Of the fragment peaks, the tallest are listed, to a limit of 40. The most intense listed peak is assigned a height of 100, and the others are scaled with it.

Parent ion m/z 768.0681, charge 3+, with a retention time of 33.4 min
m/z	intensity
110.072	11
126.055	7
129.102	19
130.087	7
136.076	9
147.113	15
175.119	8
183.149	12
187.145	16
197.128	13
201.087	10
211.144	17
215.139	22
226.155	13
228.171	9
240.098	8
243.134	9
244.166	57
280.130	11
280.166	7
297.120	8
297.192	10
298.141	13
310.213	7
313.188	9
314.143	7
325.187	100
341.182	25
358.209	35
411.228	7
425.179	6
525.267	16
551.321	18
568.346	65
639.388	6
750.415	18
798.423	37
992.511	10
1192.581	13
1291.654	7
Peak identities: 175.119 = y1, 798.423 = y9, 992.511 = y11, 1192.581 = y13, 1291.654 = y14, 215.139 = b2, 197.128 = b2-H2O, 310.213 = b3-H2O, 187.145 = a2, 110.072 = immonium H
Best match: LTLEQGQQLVAEGHPGAGQAAAR, 0.90
Modifications: none | Formula: C97H160N32O33 | Error: -0.0 ppm | Intensity explained: 21% | Taxon: Felis catus | Residues whose order the peaks leave open: L1-T2, L3-L9, A11-E12, G13-H14, P15-A22

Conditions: The analysed material came from Felis catus. Conditions of this sample: material: brain tissue; health: healthy. The peptides result from digestion with trypsin. Instrument = Q Exactive HF; fragmentation = HCD.